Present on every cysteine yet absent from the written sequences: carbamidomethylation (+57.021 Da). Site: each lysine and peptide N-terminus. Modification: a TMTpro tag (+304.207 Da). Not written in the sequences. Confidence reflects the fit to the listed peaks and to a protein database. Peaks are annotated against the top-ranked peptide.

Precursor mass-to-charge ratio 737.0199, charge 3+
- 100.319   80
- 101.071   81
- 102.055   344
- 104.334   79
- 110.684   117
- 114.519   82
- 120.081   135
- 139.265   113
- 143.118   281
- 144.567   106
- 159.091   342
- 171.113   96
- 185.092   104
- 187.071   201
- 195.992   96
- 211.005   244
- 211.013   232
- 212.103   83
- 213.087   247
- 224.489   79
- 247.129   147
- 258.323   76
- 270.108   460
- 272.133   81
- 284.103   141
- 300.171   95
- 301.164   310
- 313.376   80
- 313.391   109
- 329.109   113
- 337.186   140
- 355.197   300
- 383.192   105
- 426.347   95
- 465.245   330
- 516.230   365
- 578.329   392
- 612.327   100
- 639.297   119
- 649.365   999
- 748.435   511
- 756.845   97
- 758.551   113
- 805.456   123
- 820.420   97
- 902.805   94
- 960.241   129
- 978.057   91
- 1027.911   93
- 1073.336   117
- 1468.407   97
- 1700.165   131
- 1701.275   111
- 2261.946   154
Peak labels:
b3+: 649.365
b4+: 748.435
int PDG: 270.108
b2+: 578.329
y5+: 516.230
imm(E): 102.055
imm(W): 159.091
b1+: 465.245
y2+: 247.129
b5+: 805.456
int PDGI: 383.192
Candidates:
1. CIAVGESDGSIWNPDGID [strong]
Formula: C88[13C]7H146N22[15N]2O34S
Monoisotopic mass: 2208.0330 Da
Precursor mass error: +2.2 ppm
Share of listed intensity explained: 43%
Backbone bonds with an ion: 7 of 17
Precursor neutral mass: 2208.038 Da
Cleavage: one end was not made by the enzyme
Order taken from the database: E6-N13, P14-G16, I17-D18

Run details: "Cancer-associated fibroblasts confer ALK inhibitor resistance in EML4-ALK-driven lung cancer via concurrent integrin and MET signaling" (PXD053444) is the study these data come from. Material from Homo sapiens was analysed. Digestion of the proteins employed trypsin. Spectra from Q Exactive, fragmentation method HCD.